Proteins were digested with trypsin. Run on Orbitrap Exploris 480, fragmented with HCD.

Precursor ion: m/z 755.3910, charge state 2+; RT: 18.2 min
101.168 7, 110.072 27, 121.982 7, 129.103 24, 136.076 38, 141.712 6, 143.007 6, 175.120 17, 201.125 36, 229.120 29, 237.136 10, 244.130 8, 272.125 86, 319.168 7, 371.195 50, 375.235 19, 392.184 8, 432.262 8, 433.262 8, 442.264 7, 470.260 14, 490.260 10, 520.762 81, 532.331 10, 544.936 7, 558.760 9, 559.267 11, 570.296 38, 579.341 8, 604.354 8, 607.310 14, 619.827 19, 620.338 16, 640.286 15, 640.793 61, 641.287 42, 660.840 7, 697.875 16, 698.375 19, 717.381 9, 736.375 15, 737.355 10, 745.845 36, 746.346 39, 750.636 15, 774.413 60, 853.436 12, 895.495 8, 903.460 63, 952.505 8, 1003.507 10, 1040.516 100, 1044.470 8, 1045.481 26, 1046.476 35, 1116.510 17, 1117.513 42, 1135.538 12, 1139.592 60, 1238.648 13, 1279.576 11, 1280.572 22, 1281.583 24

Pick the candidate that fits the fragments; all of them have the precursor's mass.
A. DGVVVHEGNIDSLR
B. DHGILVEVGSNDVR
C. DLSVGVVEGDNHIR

A
b and y ions matched: 19 for A, 2 for B and 3 for C.

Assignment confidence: almost certain
Identified fragments: 1040.516 is y(9)+ | 272.125 is b(3)+ | 520.762 is y(9)++ | 903.460 is y(8)+ | 774.413 is y(7)+ | 1139.592 is y(10)+ | 371.195 is b(4)+ | 1117.513 is b(11)-H2O+ | 570.296 is y(10)++ | 201.125 is int SL | 229.120 is int ID | 110.072 is Imm-H | 375.235 is y(3)+ | 698.375 is y(13)++ iso1 | 619.827 is y(11)++ | 175.120 is y(1)+ | 697.875 is y(13)++ | 736.375 is b(7)+ | 470.260 is b(5)+ | 607.310 is b(6)+ | 1238.648 is y(11)+ | 1135.538 is b(11)+ | 559.267 is b(11)-H2O++ | 237.136 is int VH | 490.260 is y(4)+ | 717.381 is y(6)+ | 244.130 is a(3)+ | 660.840 is y(12)-NH3++ | 442.264 is a(5)+